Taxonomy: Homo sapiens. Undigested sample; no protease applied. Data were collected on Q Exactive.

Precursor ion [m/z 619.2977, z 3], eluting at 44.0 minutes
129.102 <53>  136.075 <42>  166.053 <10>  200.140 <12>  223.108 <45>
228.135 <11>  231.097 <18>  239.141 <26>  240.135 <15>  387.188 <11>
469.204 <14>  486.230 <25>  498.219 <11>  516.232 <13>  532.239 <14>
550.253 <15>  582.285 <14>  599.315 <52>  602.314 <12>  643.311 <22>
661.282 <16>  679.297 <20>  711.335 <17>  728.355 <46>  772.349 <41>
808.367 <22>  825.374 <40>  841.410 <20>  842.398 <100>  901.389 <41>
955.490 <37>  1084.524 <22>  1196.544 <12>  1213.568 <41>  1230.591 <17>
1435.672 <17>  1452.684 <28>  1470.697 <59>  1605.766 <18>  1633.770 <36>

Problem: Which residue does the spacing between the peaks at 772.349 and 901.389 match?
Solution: The separation is 129.040, consistent with glutamate (E) at residue mass 129.043.

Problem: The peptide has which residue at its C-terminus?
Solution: It is glycine (G).

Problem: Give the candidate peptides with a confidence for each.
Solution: KNENLENLEEKEYFG (99%)

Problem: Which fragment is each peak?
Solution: 223.108 y2 | 643.311 y5 | 772.349 y6 | 901.389 y7 | 486.230 b4 | 599.315 b5 | 728.355 b6 | 842.398 b7 | 955.490 b8 | 1084.524 b9 | 1213.568 b10 | 1470.697 b12 | 1633.770 b13 | 469.204 b4-NH3 | 582.285 b5-NH3 | 711.335 b6-NH3 | 825.374 b7-NH3 | 1196.544 b10-NH3 | 1452.684 b12-H2O | 1605.766 a13 | 200.140 internal NL-CO | 228.135 internal NL | 387.188 internal EEK | 516.232 internal EEKE | 550.253 internal EKEY | 136.075 Imm-Y